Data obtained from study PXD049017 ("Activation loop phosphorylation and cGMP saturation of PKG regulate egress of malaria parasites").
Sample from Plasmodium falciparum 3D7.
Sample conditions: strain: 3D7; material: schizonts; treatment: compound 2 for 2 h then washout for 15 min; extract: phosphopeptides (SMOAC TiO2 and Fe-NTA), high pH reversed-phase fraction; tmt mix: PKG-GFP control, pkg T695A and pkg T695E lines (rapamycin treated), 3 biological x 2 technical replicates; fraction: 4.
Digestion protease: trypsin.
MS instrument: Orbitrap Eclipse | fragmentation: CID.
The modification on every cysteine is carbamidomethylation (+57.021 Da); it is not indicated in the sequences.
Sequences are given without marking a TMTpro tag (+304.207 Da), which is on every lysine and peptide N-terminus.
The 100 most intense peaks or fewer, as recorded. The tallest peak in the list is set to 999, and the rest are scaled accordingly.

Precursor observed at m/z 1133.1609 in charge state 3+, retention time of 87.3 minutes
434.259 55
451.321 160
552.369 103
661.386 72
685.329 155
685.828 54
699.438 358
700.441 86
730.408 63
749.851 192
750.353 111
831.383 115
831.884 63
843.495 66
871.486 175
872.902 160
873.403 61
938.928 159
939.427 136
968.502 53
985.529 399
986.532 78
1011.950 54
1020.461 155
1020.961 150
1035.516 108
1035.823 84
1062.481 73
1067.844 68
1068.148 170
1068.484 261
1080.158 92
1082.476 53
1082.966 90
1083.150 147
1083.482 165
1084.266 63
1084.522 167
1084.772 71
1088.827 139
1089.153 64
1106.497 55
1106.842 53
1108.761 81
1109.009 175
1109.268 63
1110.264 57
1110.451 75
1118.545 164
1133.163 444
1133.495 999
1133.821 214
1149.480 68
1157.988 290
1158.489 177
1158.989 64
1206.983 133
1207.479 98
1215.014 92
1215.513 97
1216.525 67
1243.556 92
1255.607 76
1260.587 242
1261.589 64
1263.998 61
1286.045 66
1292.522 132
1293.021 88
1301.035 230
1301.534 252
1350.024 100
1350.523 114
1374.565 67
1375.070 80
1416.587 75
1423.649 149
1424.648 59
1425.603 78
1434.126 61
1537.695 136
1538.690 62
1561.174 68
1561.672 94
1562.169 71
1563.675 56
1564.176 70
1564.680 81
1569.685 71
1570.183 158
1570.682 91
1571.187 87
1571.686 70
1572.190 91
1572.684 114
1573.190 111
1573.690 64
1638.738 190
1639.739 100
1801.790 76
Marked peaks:
- 451.32: y1 +K
- 552.37: y2 +T
- 699.44: y3 +F
- 871.49: y5 +GD
- 985.53: y6 +N
- 1260.59: y8 +CD
- 1423.65: y9 +Y
- 1537.70: y10 +N
- 1638.74: y11 +T
- 1801.79: y12 +Y
- 434.26: b1 +E
- 661.39: b3 +NL
- 1206.98: b16^2+
- 1264.00: b17^2+ +N
- 1350.02: b19^2+ +GD
- 968.50: y6-17
- 1243.56: y8-17
- 1082.48: y15-18^2+
- 1082.97: y15-17^2+
- 730.41: b4-98
- 843.50: b5-98
- 1118.55: b7-98
- 1255.61: b8-98
- 685.33: b9-98^2+
- 749.85: b10-98^2+
- 831.38: b11-98^2+
- 938.93: b13-98^2+
- 1020.46: b14-98^2+
- 1157.99: b16-98^2+
- 1215.01: b17-98^2+
- 1301.04: b19-98^2+
- 1374.57: b20-98^2+
- 1133.16: precursor^3+
- 685.83: b9-98^2+ isotope
- 700.44: y3 isotope
- 750.35: b10-98^2+ isotope
- 831.88: b11-98^2+ isotope
- 939.43: b13-98^2+ isotope
- 986.53: y6 isotope
- 1020.96: b14-98^2+ isotope
- 1133.50: precursor^3+ isotope
- 1133.82: precursor^3+ 2nd isotope
- 1158.49: b16-98^2+ isotope
- 1158.99: b16-98^2+ 2nd isotope
- 1207.48: b16^2+ isotope
- 1215.51: b17-98^2+ isotope
- 1261.59: y8 isotope
- 1301.53: b19-98^2+ isotope
- 1350.52: b19^2+ isotope
- 1375.07: b20-98^2+ isotope
- 1424.65: y9 isotope
- 1538.69: y10 isotope
- 1639.74: y11 isotope
Match: ENLS[Phospho]LCDHNEYTNYCDNGDFTK - 0.99
Mods: phosphorylation on S4
Monoisotopic mass: 3396.4561 Da
Explained intensity: 64%
Bonds covered: 12 of 21
Source protein: Uncharacterized protein (PF3D7_1464500, Q8IKJ2)
Precursor neutral mass: 3396.461 Da
Order taken from the database: N2-L3, S4-E10, C15-D16, G18-D19